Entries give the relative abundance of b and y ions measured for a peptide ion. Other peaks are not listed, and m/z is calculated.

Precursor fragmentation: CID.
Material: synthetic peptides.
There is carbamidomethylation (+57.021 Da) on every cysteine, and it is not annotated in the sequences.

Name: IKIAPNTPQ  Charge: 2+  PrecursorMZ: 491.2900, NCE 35
147.076	3	y1
242.186	11	b2
244.129	20	y2
345.177	4	y3
355.270	6	b3
418.255	4	b8++
426.307	85	b4
434.748	5	y8++
459.220	5	y4
523.360	2	b5
556.273	100	y5
627.310	11	y6
637.403	3	b6
738.451	19	b7
740.394	18	y7
835.504	4	b8
868.489	1	y8

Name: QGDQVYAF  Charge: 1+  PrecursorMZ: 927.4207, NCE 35
301.114	10	b3
400.187	10	y3
429.173	7	b4
499.255	1	y4
528.241	29	b5
627.314	5	y5
691.305	37	b6
762.342	100	b7

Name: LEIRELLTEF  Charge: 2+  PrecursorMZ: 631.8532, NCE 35
243.134	5	b2
295.129	14	y2
377.727	5	b6++
396.177	35	y3
434.269	2	b7++
484.792	7	b8++
509.261	25	y4
512.319	7	b4
549.314	71	b9++
575.311	2	y9++
622.345	4	y5
641.362	5	b5
751.387	3	y6
754.446	47	b6
867.530	100	b7
907.488	4	y7
968.578	56	b8
1020.572	11	y8
1097.620	20	b9

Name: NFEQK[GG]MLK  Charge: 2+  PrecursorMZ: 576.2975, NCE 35
260.197	9	y2
262.119	23	b2
381.182	1	b5++
391.237	28	y3
445.742	4	y6++
446.703	2	b6++
503.245	7	b7++
519.220	100	b4
633.375	22	y4
761.358	39	b5
890.476	71	y6
892.398	11	b6
1005.482	28	b7
1037.545	1	y7

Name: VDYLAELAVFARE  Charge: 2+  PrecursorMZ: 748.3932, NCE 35
304.162	7	y2
375.199	13	y3
378.166	2	b3
491.250	3	b4
522.267	37	y4
562.287	4	b5
621.336	23	y5
641.346	4	y11++
674.867	100	b12++
691.330	12	b6
692.373	25	y6
698.859	3	y12++
804.414	13	b7
805.457	11	y7
875.451	25	b8
934.499	11	y8
974.519	33	b9
1005.536	7	y9
1118.620	2	y10
1121.588	11	b10
1192.625	10	b11
1348.726	4	b12

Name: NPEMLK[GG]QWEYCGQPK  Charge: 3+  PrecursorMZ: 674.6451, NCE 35
212.103	4	b2
244.166	10	y2
295.142	3	y5++
341.146	8	b3
372.224	7	y3
376.673	12	y6++
414.208	5	b6++
429.246	13	y4
441.195	4	y7++
472.186	15	b4
478.237	5	b7++
534.234	14	y8++
571.277	14	b8++
585.270	100	b5
589.276	45	y5
598.264	18	y9++
635.798	18	b9++
717.330	3	b10++
719.333	40	y10++
752.340	64	y6
775.875	43	y11++
797.345	6	b11++
825.856	3	b12++
827.408	23	b6
841.395	40	y12++
881.382	45	y7
889.885	18	b13++
905.916	16	y13++
938.411	12	b14++
954.443	9	y14++
955.467	6	b7
1067.462	16	y8
1141.546	2	b8
1195.520	5	y9
1270.589	2	b9

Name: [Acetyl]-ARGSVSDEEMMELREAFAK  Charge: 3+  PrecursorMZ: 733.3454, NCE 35
218.150	3	y2
270.156	2	b2
283.153	1	y5++
365.218	5	y3
414.210	2	b4
417.745	6	y7++
422.693	1	b8++
436.255	8	y4
482.267	2	y8++
487.215	3	b9++
513.278	6	b5
547.787	4	y9++
552.735	1	b10++
565.298	4	y5
600.310	6	b6
613.307	19	y10++
618.255	3	b11++
677.828	9	y11++
682.776	3	b12++
715.337	47	b7
721.399	7	y6
742.350	11	y12++
799.863	2	y13++
817.369	18	b14++
834.483	10	y7
843.379	6	y14++
844.380	18	b8
881.890	23	b15++
892.913	2	y15++
917.409	52	b16++
936.429	3	y16++
963.526	11	y8
964.940	10	y17++
973.422	31	b9
990.943	86	b17++
1026.462	100	b18++
1042.991	1	y18++
1094.566	10	y9
1104.463	11	b10
1225.607	4	y10
1235.503	3	b11
1354.649	1	y11
1364.546	7	b12